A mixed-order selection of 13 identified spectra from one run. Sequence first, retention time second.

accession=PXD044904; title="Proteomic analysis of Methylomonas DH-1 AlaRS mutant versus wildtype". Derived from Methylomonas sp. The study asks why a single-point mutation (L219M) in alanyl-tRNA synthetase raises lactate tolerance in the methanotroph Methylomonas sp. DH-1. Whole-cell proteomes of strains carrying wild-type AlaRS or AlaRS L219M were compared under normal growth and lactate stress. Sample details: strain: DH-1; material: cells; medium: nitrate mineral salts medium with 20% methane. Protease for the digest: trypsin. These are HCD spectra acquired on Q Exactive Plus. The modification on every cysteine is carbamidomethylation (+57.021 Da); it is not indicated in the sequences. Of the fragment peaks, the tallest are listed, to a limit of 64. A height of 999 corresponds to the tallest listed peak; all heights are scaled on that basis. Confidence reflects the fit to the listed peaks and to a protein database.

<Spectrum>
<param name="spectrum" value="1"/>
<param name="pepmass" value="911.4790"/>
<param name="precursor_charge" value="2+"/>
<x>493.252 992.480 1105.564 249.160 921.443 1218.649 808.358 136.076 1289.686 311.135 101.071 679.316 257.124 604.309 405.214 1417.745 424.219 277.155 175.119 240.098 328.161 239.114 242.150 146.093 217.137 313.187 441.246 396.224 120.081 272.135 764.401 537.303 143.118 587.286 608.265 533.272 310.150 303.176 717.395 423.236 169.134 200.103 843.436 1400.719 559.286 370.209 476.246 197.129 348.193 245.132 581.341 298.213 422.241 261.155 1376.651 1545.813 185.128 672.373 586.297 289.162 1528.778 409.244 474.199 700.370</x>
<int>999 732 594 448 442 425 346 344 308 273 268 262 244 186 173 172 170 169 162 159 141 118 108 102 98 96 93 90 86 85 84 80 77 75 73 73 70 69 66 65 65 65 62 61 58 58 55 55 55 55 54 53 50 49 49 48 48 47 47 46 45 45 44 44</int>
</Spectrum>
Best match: YIQQALLAIEADGFNR
Chance of being right: 99%
Other candidates: none in contention
Annotated peaks:
  175.12 y1+ +R
  289.16 y2+ +N
  493.25 y4+ +GF
  679.32 y6+ +AD
  808.36 y7+ +E
  921.44 y8+ +I
  992.48 y9+ +A
  1105.56 y10+ +L
  1218.65 y11+ +L
  1289.69 y12+ +A
  1417.75 y13+ +Q
  1545.81 y14+ +Q
  277.16 b2+ +YI
  405.21 b3+ +Q
  533.27 b4+ +Q
  604.31 b5+ +A
  717.40 b6+ +L
  272.14 y2-NH3+
  1400.72 y13-NH3+
  1528.78 y14-NH3+
  764.40 y14-H2O++
  586.30 b5-H2O+
  587.29 b5-NH3+
  700.37 b6-NH3+
  249.16 a2+
  185.13 internal-AL
  200.10 internal-QA
  242.15 internal-IQ
  257.12 internal-QQ
  298.21 internal-ALL
  313.19 internal-QAL
  328.16 internal-QQA
  370.21 internal-IQQ
  441.25 internal-IQQA
  101.07 Q immonium
  120.08 F immonium
  136.08 Y immonium
Recorded at 42.7 min

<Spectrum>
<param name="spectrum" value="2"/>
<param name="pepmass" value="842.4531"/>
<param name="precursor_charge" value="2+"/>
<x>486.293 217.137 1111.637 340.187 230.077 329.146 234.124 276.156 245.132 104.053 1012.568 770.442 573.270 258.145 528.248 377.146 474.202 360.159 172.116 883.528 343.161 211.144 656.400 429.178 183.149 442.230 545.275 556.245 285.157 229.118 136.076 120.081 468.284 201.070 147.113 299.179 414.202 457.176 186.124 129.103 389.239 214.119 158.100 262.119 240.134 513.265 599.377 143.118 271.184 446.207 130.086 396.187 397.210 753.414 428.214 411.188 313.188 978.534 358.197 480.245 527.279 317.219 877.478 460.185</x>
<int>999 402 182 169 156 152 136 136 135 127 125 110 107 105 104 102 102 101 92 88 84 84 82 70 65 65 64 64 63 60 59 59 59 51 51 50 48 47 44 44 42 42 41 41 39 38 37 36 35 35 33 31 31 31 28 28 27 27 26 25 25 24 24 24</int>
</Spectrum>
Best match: MLDNVVEINGLPLEK
Chance of being right: 99%
Other candidates: none in contention
Annotated peaks:
  147.11 y1+ +K
  276.16 y2+ +E
  389.24 y3+ +L
  486.29 y4+ +P
  599.38 y5+ +L
  656.40 y6+ +G
  770.44 y7+ +N
  883.53 y8+ +I
  1012.57 y9+ +E
  1111.64 y10+ +V
  245.13 b2+ +ML
  360.16 b3+ +D
  474.20 b4+ +N
  573.27 b5+ +V
  129.10 y1-H2O+
  130.09 y1-NH3+
  258.15 y2-H2O+
  468.28 y4-H2O+
  753.41 y7-NH3+
  457.18 b4-NH3+
  556.25 b5-NH3+
  217.14 a2+
  446.21 a4+
  545.28 a5+
  183.15 internal-LP-CO
  186.12 internal-NV-CO
  211.14 internal-LP
  214.12 internal-NV
  229.12 internal-LD
  230.08 internal-DN
  285.16 internal-ING
  313.19 internal-NVV
  329.15 internal-DNV
  340.19 internal-PLE
  343.16 internal-LDN
  414.20 internal-EING
  428.21 internal-DNVV
  442.23 internal-LDNV
  104.05 M immonium
Recorded at 40.0 min

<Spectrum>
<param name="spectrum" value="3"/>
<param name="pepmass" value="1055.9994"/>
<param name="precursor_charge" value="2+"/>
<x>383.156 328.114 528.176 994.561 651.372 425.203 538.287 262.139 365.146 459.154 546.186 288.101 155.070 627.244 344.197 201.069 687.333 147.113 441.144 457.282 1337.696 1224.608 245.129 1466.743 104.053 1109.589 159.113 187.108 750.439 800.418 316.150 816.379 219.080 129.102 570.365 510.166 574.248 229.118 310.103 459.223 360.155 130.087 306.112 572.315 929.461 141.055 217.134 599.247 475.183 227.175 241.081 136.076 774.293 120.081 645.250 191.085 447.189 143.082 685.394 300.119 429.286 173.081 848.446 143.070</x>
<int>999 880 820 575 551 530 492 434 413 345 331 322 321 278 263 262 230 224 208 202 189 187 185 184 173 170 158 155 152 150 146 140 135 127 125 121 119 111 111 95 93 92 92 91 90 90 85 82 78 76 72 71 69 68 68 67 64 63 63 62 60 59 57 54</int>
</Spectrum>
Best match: (pyro)-QESMSVELDDPFVLLYDK
Chance of being right: 99%
Other candidates: none in contention
Annotated peaks:
  147.11 y1+ +K
  262.14 y2+ +D
  425.20 y3+ +Y
  538.29 y4+ +L
  651.37 y5+ +L
  750.44 y6+ +V
  994.56 y8+ +PF
  1109.59 y9+ +D
  1224.61 y10+ +D
  1337.70 y11+ +L
  1466.74 y12+ +E
  241.08 b2+ +(pyro)-QE
  328.11 b3+ +S
  459.15 b4+ +M
  546.19 b5+ +S
  645.25 b6+ +V
  774.29 b7+ +E
  129.10 y1-H2O+
  130.09 y1-NH3+
  310.10 b3-H2O+
  441.14 b4-H2O+
  528.18 b5-H2O+
  627.24 b6-H2O+
  300.12 a3+
  159.11 internal-SV-CO
  187.11 internal-SV
  191.09 internal-SM-CO
  201.07 internal-SM-H2O
  217.13 internal-PF-CO
  219.08 internal-SM
  227.18 internal-LL
  229.12 internal-VE
  245.13 internal-PF
  288.10 internal-SMS-H2O
  306.11 internal-SMS
  316.15 internal-SVE
  344.20 internal-PFV
  360.16 internal-DPF
  447.19 internal-MSVE
  457.28 internal-PFVL
  459.22 internal-DPFV
  475.18 internal-DDPF
  570.37 internal-PFVLL
  104.05 M immonium
  120.08 F immonium
  136.08 Y immonium
Recorded at 63.0 min

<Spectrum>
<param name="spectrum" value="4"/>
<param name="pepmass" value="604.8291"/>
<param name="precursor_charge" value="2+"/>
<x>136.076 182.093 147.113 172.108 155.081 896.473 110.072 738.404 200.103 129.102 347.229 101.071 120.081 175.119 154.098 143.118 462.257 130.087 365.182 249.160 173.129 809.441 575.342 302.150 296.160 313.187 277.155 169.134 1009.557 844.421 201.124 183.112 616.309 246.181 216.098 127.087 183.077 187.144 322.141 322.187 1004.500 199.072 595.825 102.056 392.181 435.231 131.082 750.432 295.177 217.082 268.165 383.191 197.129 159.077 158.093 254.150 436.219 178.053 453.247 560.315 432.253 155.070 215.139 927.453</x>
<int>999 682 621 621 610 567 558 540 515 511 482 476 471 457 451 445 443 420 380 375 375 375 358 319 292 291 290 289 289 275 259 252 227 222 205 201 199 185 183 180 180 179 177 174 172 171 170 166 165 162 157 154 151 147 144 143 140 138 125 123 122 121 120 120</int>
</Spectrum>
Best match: QALSAYLDTVK
Chance of being right: 99%
Other candidates: none in contention
Annotated peaks:
  147.11 y1+ +K
  246.18 y2+ +V
  347.23 y3+ +T
  462.26 y4+ +D
  575.34 y5+ +L
  738.40 y6+ +Y
  809.44 y7+ +A
  896.47 y8+ +S
  1009.56 y9+ +L
  200.10 b2+ +QA
  313.19 b3+ +L
  129.10 y1-H2O+
  130.09 y1-NH3+
  182.09 b2-H2O+
  183.08 b2-NH3+
  295.18 b3-H2O+
  296.16 b3-NH3+
  383.19 b4-NH3+
  453.25 b5-H2O+
  616.31 b6-H2O+
  844.42 b8-H2O+
  101.07 a1+
  172.11 a2+
  595.83 precursor-H2O++
  131.08 internal-SA-CO
  159.08 internal-SA
  173.13 internal-LS-CO
  183.11 internal-LS-H2O
  199.07 internal-DT-H2O
  201.12 internal-LS
  217.08 internal-DT
  249.16 internal-YL-CO
  277.16 internal-YL
  322.14 internal-SAY
  392.18 internal-YLD
  136.08 Y immonium
Recorded at 28.1 min

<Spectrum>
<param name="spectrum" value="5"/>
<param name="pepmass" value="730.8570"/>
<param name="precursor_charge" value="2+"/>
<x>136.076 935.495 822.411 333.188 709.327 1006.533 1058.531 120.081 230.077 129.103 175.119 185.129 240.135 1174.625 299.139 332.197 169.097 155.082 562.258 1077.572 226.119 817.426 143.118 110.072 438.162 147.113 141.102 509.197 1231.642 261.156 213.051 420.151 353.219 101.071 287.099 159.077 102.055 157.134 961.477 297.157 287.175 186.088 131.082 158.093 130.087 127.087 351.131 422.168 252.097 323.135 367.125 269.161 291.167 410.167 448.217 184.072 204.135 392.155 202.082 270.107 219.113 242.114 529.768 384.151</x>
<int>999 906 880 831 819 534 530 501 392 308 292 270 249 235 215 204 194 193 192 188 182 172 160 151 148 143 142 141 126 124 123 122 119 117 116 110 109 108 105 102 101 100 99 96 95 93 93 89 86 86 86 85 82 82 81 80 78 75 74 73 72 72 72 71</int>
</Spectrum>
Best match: NDGPAALIFNDGTR
Chance of being right: 99%
Other candidates: none in contention
Annotated peaks:
  175.12 y1+ +R
  333.19 y3+ +GT
  448.22 y4+ +D
  562.26 y5+ +N
  709.33 y6+ +F
  822.41 y7+ +I
  935.50 y8+ +L
  1006.53 y9+ +A
  1077.57 y10+ +A
  1174.63 y11+ +P
  1231.64 y12+ +G
  230.08 b2+ +ND
  287.10 b3+ +G
  384.15 b4+ +P
  158.09 y1-NH3+
  213.05 b2-NH3+
  367.13 b4-NH3+
  438.16 b5-NH3+
  509.20 b6-NH3+
  202.08 a2+
  127.09 internal-GP-CO
  131.08 internal-GT-CO
  141.10 internal-PA-CO
  155.08 internal-GP
  159.08 internal-GT
  169.10 internal-PA
  226.12 internal-GPA
  240.14 internal-PAA
  270.11 internal-DGP
  297.16 internal-GPAA
  353.22 internal-PAAL
  120.08 F immonium
Another precursor seems to contribute: IAFAPGSPAETMLR [z=2] - b2+ 185.13, b3+ 332.20, y7+ 817.43, y9+ 961.48, y10+ 1058.53
Recorded at 33.0 min

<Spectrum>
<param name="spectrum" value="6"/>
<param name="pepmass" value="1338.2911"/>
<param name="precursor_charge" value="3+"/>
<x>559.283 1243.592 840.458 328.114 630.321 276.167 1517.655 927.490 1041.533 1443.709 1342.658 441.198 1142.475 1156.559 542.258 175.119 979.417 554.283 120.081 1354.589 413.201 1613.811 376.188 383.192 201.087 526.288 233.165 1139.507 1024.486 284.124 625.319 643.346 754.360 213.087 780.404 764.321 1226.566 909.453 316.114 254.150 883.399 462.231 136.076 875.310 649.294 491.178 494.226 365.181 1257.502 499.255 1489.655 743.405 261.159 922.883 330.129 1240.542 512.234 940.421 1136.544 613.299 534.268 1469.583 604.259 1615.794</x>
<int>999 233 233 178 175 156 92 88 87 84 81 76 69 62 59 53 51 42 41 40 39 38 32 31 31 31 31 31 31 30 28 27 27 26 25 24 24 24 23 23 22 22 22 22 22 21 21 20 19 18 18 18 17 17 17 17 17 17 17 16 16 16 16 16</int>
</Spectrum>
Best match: FLDPAVHEDDTNYPDDLLAEEGLTVSDNSPLAPGETR
Chance of being right: 99%
Other candidates: none in contention
Annotated peaks:
  175.12 y1+ +R
  276.17 y2+ +T
  462.23 y4+ +GE
  559.28 y5+ +P
  630.32 y6+ +A
  743.41 y7+ +L
  840.46 y8+ +P
  927.49 y9+ +S
  1041.53 y10+ +N
  1156.56 y11+ +D
  1243.59 y12+ +S
  1342.66 y13+ +V
  1443.71 y14+ +T
  1613.81 y16+ +GL
  261.16 b2+ +FL
  376.19 b3+ +D
  643.35 b6+ +PAV
  780.40 b7+ +H
  909.45 b8+ +E
  1139.51 b10+ +DD
  1240.54 b11+ +T
  1354.59 b12+ +N
  1517.66 b13+ +Y
  922.88 b16++ +PDD
  542.26 y5-NH3+
  613.30 y6-NH3+
  1226.57 y12-NH3+
  233.17 a2+
  1489.66 a13+
  201.09 internal-AE
  213.09 internal-DP
  284.12 internal-DPA
  316.11 internal-EEG
  328.11 internal-PDD
  330.13 internal-AEE
  383.19 internal-DPAV
  441.20 internal-PDDL
  491.18 internal-YPDD
  534.27 internal-PAVHE
  554.28 internal-PDDLL
  625.32 internal-PDDLLA
  649.29 internal-PAVHED
  120.08 F immonium
  136.08 Y immonium
Recorded at 46.3 min

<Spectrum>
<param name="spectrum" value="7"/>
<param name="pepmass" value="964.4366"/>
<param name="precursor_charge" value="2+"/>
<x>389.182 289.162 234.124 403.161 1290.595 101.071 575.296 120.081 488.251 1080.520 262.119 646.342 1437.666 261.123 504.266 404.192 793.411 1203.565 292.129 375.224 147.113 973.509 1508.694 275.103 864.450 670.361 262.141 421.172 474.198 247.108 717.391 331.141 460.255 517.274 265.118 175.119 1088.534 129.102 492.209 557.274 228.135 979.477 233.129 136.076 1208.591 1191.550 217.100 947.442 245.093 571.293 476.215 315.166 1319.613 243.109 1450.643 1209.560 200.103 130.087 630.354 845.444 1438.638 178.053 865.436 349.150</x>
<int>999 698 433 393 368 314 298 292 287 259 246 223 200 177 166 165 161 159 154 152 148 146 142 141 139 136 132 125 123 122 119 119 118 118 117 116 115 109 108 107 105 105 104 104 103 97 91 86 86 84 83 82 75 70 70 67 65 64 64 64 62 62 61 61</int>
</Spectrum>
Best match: NFSENQQTDAFAAELDK
Chance of being right: 99%
Other candidates: none in contention
Annotated peaks:
  147.11 y1+ +K
  262.14 y2+ +D
  375.22 y3+ +L
  504.27 y4+ +E
  575.30 y5+ +A
  646.34 y6+ +A
  793.41 y7+ +F
  864.45 y8+ +A
  979.48 y9+ +D
  1080.52 y10+ +T
  1208.59 y11+ +Q
  262.12 b2+ +NF
  349.15 b3+ +S
  129.10 y1-H2O+
  130.09 y1-NH3+
  1191.55 y11-NH3+
  1319.61 y12-NH3+
  245.09 b2-NH3+
  331.14 b3-H2O+
  234.12 a2+
  101.07 Q immonium
  120.08 F immonium
Another precursor seems to contribute: EYQAFSDDQQSLLDNR [z=2] - y1+ 175.12, y2+ 289.16, y3+ 404.19, b3+ 421.17, b4+ 492.21, y4+ 517.27, y5+ 630.35, y6+ 717.39, y7+ 845.44, y8+ 973.51, y9+ 1088.53, y10+ 1203.57, y11+ 1290.60, y12+ 1437.67, y13+ 1508.69
Recorded at 29.3 min

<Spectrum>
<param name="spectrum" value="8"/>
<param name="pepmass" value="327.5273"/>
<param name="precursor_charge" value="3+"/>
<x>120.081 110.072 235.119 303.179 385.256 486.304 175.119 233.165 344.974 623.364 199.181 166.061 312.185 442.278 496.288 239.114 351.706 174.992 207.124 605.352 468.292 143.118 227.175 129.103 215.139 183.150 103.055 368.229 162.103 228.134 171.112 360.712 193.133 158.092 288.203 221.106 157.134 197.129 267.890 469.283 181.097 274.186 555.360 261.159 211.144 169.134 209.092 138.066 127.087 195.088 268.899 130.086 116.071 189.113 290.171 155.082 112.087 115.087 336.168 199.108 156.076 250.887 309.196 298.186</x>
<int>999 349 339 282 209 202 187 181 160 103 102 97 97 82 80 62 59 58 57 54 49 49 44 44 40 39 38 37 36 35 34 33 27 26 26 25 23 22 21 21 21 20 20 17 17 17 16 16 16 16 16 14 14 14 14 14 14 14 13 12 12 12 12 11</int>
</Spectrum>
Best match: FLPHTPIR
Chance of being right: 95%
Other candidates: none in contention
Annotated peaks:
  175.12 y1+ +R
  288.20 y2+ +I
  385.26 y3+ +P
  193.13 y3++
  486.30 y4+ +T
  623.36 y5+ +H
  312.19 y5++
  360.71 y6++ +P
  261.16 b2+ +FL
  158.09 y1-NH3+
  368.23 y3-NH3+
  468.29 y4-H2O+
  605.35 y5-H2O+
  303.18 y5-H2O++
  351.71 y6-H2O++
  233.17 a2+
  171.11 internal-TP-CO
  181.10 internal-TP-H2O
  183.15 internal-LP-CO
  199.11 internal-TP
  207.12 internal-PH-CO
  211.14 internal-LP
  235.12 internal-PH
  239.11 internal-HT
  336.17 internal-PHT
  110.07 H immonium
  112.09 R-NH3 immonium
  120.08 F immonium
Recorded at 18.7 min

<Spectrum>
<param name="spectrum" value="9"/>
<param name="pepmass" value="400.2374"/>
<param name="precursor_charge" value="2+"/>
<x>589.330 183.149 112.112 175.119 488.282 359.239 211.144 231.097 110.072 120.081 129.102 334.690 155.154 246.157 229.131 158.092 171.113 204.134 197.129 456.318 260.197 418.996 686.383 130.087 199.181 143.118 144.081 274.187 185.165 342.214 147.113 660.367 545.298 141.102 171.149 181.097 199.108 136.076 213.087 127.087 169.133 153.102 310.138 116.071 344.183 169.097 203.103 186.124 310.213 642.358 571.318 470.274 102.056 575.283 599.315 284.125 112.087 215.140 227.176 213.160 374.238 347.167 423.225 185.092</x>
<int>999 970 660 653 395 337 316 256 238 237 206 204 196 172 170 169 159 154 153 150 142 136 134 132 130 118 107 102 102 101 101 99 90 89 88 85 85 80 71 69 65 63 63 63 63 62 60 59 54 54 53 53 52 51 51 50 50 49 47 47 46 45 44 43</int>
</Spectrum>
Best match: ITPELAR
Chance of being right: 98%
Other candidates: none in contention
Annotated peaks:
  175.12 y1+ +R
  246.16 y2+ +A
  359.24 y3+ +L
  488.28 y4+ +E
  686.38 y6+ +TP
  215.14 b2+ +IT
  158.09 y1-NH3+
  229.13 y2-NH3+
  342.21 y3-NH3+
  470.27 y4-H2O+
  334.69 y6-H2O++
  197.13 b2-H2O+
  423.23 b4-H2O+
  102.06 E immonium
  112.09 R-NH3 immonium
Recorded at 22.4 min

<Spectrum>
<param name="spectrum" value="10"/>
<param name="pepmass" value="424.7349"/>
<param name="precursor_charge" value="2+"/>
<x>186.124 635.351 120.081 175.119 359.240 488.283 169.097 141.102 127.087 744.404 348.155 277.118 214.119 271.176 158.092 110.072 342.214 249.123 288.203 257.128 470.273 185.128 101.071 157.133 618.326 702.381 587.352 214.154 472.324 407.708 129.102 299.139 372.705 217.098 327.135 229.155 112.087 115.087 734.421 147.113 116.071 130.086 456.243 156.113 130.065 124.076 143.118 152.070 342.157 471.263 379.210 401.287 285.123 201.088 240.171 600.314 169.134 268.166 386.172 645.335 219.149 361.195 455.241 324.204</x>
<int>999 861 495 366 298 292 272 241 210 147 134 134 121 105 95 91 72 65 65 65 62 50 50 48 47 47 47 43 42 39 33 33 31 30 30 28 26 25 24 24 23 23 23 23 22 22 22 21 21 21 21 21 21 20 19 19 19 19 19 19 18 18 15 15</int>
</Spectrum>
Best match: NVFEALR
Chance of being right: 99%
Other candidates: none in contention
Annotated peaks:
  175.12 y1+ +R
  288.20 y2+ +L
  359.24 y3+ +A
  488.28 y4+ +E
  635.35 y5+ +F
  734.42 y6+ +V
  214.12 b2+ +NV
  158.09 y1-NH3+
  271.18 y2-NH3+
  342.21 y3-NH3+
  470.27 y4-H2O+
  618.33 y5-NH3+
  186.12 a2+
  157.13 internal-AL-CO
  185.13 internal-AL
  201.09 internal-EA
  249.12 internal-FE-CO
  277.12 internal-FE
  348.16 internal-FEA
  112.09 R-NH3 immonium
  120.08 F immonium
Recorded at 24.5 min

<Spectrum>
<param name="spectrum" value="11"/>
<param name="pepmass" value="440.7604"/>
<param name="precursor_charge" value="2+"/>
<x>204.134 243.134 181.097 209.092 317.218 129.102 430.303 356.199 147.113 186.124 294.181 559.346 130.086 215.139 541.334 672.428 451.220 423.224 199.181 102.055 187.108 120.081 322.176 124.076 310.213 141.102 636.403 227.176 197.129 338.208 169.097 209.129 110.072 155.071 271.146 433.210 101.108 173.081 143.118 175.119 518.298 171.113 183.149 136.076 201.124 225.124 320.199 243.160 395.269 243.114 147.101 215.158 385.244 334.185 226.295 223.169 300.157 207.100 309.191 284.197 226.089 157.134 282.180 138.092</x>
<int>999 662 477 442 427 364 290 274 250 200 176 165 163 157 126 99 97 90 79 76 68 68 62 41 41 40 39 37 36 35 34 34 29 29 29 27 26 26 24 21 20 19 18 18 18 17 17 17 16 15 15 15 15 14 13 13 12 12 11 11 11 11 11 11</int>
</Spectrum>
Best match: (pyro)-QPLELLGK
Chance of being right: 99%
Other candidates: none in contention
Annotated peaks:
  147.11 y1+ +K
  204.13 y2+ +G
  317.22 y3+ +L
  430.30 y4+ +L
  559.35 y5+ +E
  672.43 y6+ +L
  385.24 y7++ +P
  209.09 b2+ +(pyro)-QP
  322.18 b3+ +L
  451.22 b4+ +E
  129.10 y1-H2O+
  130.09 y1-NH3+
  186.12 y2-H2O+
  187.11 y2-NH3+
  541.33 y5-H2O+
  433.21 b4-H2O+
  181.10 a2+
  294.18 a3+
  423.22 a4+
  143.12 internal-LG-CO
  171.11 internal-LG
  199.18 internal-LL-CO
  215.14 internal-LE-CO
  225.12 internal-LE-H2O
  227.18 internal-LL
  243.13 internal-LE
  284.20 internal-LLG
  101.11 K immonium
  102.06 E immonium
Recorded at 41.8 min

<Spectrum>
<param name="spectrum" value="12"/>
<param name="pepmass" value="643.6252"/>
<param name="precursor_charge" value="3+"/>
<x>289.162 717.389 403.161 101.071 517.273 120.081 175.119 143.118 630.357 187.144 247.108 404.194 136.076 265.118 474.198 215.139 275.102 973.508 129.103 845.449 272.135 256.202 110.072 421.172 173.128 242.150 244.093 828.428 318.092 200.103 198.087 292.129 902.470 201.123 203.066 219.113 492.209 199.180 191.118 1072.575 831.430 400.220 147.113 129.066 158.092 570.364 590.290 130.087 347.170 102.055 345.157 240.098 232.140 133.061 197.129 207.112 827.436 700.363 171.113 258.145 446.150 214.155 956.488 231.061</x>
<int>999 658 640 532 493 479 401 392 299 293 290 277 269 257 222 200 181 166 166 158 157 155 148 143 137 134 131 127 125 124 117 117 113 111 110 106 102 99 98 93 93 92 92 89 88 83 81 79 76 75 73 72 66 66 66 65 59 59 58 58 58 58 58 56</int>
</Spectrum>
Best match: EYQAFSDDQQSLLDNR
Chance of being right: 99%
Other candidates: none in contention
Annotated peaks:
  175.12 y1+ +R
  289.16 y2+ +N
  517.27 y4+ +LD
  630.36 y5+ +L
  717.39 y6+ +S
  845.45 y7+ +Q
  973.51 y8+ +Q
  421.17 b3+ +EYQ
  492.21 b4+ +A
  158.09 y1-NH3+
  272.14 y2-NH3+
  700.36 y6-NH3+
  827.44 y7-H2O+
  828.43 y7-NH3+
  956.49 y8-NH3+
  275.10 b2-H2O+
  403.16 b3-H2O+
  474.20 b4-H2O+
  102.06 a1+
  265.12 a2+
  173.13 internal-SL-CO
  191.12 internal-AF-CO
  200.10 internal-QA
  201.12 internal-SL
  203.07 internal-SD
  219.11 internal-AF
  231.06 internal-DD
  244.09 internal-DQ
  292.13 internal-YQ
  318.09 internal-SDD
  347.17 internal-QAF
  446.15 internal-SDDQ
  101.07 Q immonium
  120.08 F immonium
  136.08 Y immonium
Recorded at 29.0 min

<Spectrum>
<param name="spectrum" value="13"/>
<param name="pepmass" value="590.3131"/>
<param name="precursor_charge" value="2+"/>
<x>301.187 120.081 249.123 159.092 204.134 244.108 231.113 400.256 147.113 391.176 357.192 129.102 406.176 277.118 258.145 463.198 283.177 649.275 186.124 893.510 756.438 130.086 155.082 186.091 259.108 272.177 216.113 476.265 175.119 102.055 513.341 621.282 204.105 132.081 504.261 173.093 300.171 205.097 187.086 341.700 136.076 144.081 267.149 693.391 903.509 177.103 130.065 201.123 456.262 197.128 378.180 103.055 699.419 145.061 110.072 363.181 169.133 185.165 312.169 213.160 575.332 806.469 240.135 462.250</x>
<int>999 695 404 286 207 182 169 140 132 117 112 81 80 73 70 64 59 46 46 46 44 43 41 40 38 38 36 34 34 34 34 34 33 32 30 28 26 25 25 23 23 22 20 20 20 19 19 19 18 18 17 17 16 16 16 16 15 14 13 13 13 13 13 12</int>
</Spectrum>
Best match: EFFGWIVPGK
Chance of being right: 99%
Other candidates: none in contention
Annotated peaks:
  147.11 y1+ +K
  204.13 y2+ +G
  301.19 y3+ +P
  400.26 y4+ +V
  513.34 y5+ +I
  699.42 y6+ +W
  756.44 y7+ +G
  903.51 y8+ +F
  277.12 b2+ +EF
  129.10 y1-H2O+
  130.09 y1-NH3+
  186.12 y2-H2O+
  283.18 y3-H2O+
  341.70 y6-NH3++
  259.11 b2-H2O+
  406.18 b3-H2O+
  463.20 b4-H2O+
  649.28 b5-H2O+
  102.06 a1+
  249.12 a2+
  155.08 internal-PG
  169.13 internal-VP-CO
  177.10 internal-FG-CO
  185.17 internal-IV-CO
  197.13 internal-VP
  205.10 internal-FG
  213.16 internal-IV
  216.11 internal-GW-CO
  244.11 internal-GW
  272.18 internal-WI-CO
  300.17 internal-WI
  357.19 internal-GWI
  391.18 internal-FGW
  456.26 internal-GWIV
  504.26 internal-FGWI
  120.08 F immonium
  159.09 W immonium
Recorded at 42.7 min